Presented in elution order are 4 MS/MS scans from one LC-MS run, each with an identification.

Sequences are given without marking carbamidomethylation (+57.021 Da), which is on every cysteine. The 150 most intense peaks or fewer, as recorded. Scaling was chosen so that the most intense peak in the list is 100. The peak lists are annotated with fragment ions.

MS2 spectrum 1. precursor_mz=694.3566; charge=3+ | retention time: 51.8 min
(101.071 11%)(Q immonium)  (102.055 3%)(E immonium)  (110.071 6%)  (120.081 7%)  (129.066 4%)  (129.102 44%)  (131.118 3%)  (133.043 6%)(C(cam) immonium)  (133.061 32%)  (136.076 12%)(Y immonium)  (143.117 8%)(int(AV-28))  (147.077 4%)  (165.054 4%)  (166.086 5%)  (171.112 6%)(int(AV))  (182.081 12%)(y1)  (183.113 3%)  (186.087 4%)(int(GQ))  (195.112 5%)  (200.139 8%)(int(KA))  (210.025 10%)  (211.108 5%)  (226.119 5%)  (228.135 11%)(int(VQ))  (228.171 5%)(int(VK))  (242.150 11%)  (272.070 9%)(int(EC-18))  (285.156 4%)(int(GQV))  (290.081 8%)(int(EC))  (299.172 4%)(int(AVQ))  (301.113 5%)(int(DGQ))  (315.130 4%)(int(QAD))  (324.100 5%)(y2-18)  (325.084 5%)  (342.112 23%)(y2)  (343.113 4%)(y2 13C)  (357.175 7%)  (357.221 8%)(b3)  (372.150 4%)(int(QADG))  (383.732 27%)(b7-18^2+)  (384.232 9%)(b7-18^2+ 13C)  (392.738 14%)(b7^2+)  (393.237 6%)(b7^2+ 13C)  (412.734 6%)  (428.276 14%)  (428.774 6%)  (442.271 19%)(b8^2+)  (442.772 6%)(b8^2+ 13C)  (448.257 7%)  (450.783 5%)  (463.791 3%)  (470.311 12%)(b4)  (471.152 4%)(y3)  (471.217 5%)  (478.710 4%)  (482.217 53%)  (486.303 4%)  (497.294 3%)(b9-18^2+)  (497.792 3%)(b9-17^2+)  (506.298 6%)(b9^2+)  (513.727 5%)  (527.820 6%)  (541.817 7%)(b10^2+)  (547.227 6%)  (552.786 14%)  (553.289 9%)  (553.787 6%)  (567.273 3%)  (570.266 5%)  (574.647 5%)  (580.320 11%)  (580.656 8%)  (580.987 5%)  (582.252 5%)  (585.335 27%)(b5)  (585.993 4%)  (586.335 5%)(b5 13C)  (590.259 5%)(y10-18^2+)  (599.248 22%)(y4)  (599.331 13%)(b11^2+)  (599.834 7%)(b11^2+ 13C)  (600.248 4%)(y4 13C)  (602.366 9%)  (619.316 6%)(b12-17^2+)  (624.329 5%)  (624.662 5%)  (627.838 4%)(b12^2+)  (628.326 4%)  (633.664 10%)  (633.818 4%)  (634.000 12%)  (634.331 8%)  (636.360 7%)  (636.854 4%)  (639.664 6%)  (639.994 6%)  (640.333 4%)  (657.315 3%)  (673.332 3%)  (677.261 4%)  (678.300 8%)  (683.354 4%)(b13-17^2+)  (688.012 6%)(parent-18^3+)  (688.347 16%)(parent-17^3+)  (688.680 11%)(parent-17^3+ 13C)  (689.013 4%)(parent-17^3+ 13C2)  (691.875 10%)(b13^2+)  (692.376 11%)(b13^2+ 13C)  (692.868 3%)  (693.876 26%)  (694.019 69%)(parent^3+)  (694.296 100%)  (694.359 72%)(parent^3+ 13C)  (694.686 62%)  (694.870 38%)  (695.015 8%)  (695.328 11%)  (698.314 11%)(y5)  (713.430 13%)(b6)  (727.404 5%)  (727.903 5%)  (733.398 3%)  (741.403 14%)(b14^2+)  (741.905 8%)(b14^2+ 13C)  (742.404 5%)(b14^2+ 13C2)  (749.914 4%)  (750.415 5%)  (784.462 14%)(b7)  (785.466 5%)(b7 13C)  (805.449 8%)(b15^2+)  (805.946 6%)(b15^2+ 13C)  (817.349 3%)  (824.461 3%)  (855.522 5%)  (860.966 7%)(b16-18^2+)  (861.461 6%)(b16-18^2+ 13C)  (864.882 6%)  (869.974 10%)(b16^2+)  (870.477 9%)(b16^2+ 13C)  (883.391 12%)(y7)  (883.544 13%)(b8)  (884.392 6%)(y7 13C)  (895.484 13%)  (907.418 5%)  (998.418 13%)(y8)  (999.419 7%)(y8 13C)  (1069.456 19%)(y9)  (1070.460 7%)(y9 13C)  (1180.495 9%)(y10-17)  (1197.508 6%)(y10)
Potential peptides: {"RTVLDKAVQADGQVKECY with an M+1 precursor": 0.99}
PTMs: only the fixed ones; Share of listed intensity explained: 51%; Backbone bonds with an ion: 15 of 17

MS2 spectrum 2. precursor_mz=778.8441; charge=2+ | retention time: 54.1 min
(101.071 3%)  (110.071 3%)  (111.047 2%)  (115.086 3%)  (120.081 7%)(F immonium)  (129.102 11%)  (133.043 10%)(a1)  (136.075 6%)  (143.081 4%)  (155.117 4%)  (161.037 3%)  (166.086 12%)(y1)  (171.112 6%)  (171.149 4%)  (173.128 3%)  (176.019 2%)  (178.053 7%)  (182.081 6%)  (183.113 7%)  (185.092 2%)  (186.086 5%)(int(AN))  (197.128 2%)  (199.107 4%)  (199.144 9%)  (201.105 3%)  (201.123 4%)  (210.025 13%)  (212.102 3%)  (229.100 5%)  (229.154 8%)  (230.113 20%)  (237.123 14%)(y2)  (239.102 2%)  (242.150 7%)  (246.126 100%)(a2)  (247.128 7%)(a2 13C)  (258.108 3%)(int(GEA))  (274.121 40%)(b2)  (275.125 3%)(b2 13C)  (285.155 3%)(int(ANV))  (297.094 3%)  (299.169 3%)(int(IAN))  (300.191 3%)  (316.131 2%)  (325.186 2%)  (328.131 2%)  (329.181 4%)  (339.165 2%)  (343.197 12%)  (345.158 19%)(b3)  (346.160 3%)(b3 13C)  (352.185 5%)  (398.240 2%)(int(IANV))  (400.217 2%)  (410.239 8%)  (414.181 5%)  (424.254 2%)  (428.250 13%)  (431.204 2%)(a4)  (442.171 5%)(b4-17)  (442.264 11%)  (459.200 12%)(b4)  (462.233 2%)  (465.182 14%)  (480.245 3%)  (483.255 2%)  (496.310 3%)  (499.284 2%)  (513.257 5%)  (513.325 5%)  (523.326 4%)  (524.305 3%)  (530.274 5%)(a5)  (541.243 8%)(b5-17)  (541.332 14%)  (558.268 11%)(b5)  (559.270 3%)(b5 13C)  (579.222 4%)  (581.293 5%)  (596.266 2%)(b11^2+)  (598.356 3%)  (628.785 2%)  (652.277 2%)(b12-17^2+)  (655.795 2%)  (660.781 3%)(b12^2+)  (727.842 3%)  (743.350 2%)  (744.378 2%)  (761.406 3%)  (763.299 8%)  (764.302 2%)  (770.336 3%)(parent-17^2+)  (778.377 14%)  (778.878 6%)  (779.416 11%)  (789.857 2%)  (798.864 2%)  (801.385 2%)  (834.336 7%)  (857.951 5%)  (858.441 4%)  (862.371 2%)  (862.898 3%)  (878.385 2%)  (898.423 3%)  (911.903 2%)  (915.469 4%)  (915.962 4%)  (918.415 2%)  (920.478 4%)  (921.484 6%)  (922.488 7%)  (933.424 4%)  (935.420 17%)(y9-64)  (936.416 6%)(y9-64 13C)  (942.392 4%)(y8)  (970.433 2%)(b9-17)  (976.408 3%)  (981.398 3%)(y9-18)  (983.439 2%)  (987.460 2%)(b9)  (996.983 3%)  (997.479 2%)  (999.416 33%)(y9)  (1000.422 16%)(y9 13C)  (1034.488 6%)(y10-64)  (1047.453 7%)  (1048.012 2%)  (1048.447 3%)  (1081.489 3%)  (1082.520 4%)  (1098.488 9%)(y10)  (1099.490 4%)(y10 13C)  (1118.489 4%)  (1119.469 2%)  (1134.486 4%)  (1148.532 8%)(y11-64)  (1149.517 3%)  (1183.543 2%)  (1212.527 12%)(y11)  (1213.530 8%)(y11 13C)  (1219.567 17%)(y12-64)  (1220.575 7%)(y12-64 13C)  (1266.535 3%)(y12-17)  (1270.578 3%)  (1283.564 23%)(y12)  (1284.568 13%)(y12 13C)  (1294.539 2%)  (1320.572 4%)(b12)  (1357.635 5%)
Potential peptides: {"CIANVGSREM(ox)GEAF": 0.99}
PTMs: oxidation on M10; Mass error: -1.5 ppm; Share of listed intensity explained: 50%; Backbone bonds with an ion: 9 of 13

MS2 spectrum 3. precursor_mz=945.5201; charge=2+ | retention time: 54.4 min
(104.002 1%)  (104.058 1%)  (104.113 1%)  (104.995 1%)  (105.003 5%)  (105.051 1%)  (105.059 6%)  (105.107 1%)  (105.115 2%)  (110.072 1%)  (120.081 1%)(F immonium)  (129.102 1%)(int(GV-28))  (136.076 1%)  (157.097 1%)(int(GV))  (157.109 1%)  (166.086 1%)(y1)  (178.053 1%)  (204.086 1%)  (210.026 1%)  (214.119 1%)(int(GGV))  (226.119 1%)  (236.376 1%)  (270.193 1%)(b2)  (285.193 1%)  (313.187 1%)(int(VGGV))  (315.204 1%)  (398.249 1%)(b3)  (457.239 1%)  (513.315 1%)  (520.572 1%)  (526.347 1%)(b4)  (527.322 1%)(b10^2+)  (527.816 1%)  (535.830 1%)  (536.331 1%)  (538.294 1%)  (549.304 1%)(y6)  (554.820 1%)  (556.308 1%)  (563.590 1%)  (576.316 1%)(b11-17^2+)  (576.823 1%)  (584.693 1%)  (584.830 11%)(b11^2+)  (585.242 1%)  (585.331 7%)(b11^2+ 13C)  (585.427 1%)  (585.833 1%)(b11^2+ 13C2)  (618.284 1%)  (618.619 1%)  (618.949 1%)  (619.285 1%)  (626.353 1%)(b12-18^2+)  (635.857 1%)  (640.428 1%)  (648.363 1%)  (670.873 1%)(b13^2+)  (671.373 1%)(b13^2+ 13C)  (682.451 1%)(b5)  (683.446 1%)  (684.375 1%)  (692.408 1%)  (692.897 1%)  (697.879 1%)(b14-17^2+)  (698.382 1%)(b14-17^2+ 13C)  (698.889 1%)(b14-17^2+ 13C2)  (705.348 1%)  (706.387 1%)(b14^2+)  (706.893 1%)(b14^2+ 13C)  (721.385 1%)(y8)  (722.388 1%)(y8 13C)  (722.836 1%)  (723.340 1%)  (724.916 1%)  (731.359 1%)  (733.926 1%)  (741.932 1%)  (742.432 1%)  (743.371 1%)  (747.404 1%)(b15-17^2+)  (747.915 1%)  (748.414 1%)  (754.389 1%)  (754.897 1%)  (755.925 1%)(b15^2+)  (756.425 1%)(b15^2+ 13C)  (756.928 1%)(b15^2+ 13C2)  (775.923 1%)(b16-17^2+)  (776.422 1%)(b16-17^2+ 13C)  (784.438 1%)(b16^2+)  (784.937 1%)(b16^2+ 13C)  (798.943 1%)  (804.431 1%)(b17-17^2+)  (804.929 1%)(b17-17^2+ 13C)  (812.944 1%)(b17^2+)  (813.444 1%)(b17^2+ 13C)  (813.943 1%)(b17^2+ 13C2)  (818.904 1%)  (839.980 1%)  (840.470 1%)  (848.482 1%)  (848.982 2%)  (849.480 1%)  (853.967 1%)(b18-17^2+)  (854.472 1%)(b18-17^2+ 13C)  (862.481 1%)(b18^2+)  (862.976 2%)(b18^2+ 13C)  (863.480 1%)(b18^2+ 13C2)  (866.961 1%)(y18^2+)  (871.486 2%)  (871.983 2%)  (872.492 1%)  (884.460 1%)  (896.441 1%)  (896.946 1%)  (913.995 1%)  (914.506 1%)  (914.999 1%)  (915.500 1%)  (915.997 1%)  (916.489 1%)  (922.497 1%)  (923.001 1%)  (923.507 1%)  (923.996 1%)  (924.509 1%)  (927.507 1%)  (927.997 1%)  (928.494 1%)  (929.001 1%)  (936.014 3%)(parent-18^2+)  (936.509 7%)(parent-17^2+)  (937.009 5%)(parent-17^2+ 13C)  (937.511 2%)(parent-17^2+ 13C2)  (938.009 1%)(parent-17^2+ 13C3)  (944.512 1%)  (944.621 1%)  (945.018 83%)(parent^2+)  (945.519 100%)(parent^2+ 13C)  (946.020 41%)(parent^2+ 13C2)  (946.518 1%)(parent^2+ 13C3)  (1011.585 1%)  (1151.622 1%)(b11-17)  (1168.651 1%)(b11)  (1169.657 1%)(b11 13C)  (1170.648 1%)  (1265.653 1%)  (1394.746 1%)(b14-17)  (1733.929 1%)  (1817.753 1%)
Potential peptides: {"RLQKRGTGGVDTAAVGGVF with an M+1 precursor": 0.99}
PTMs: none; Share of listed intensity explained: 86%; Backbone bonds with an ion: 13 of 18

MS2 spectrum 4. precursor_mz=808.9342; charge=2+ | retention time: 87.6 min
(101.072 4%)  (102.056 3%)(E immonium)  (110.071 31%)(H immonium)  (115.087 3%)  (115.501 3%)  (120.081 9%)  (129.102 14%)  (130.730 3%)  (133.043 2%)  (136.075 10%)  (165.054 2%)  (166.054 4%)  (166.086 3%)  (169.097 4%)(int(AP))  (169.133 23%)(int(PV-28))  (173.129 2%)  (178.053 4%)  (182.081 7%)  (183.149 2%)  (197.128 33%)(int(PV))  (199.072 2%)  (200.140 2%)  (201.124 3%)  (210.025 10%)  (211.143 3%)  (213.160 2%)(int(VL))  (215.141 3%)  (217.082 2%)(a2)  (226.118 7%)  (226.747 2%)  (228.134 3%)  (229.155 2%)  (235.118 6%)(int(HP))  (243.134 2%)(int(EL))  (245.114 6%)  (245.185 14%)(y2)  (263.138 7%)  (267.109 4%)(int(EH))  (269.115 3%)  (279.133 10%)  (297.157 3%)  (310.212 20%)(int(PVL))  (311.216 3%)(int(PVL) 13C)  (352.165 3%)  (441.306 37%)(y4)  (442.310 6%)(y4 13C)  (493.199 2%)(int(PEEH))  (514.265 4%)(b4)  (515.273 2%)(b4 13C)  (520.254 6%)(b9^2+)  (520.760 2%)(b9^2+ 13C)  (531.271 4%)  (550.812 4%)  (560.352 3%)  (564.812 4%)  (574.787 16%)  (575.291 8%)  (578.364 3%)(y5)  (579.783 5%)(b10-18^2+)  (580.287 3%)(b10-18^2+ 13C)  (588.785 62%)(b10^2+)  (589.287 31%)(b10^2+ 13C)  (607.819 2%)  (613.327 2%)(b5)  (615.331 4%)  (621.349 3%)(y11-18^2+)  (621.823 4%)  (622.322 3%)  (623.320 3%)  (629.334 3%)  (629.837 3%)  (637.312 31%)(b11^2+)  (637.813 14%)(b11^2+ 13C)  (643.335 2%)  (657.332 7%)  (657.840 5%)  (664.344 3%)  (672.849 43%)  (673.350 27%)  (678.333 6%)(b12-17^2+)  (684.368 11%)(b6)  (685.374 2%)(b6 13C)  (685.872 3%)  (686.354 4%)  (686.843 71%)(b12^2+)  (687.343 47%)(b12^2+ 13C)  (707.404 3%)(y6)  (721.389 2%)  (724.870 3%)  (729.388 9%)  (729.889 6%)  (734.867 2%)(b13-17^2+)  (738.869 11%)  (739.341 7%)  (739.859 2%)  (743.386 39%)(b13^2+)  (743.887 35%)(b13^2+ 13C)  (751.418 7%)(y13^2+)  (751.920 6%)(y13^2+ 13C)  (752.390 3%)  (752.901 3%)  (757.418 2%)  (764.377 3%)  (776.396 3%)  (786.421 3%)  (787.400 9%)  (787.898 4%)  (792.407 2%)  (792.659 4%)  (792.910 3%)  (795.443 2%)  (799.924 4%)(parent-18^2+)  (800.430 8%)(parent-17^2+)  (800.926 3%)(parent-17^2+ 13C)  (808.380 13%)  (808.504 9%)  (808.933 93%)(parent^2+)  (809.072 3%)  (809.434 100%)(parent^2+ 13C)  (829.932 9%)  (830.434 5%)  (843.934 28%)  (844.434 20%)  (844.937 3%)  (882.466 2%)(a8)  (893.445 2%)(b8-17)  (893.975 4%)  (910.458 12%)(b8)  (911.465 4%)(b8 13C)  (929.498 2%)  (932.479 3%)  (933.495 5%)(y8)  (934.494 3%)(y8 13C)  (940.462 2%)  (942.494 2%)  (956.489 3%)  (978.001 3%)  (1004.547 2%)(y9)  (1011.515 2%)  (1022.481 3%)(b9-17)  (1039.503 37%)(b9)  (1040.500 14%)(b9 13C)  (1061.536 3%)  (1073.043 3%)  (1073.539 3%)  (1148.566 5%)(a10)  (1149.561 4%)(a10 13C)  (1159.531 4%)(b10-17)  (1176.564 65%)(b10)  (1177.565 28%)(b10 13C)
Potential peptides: {"N(deam)ELRVAPEEHPVLL": 0.90}
PTMs: deamidation on N1; Mass error: -1.9 ppm; Share of listed intensity explained: 66%; Backbone bonds with an ion: 10 of 13

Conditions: Sample from Homo sapiens. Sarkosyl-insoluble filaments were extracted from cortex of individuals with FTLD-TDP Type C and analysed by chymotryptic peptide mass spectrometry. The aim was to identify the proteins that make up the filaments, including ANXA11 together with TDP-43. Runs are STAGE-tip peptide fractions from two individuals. The sample: material: prefrontal cortex, sarkosyl-insoluble filament extract; clinical group: FTLD-TDP type C; extract: sarkosyl-insoluble, chymotrypsin digest; fraction: 2. Digestion enzyme: chymotrypsin. MS instrument: Q Exactive Plus | fragmentation: HCD.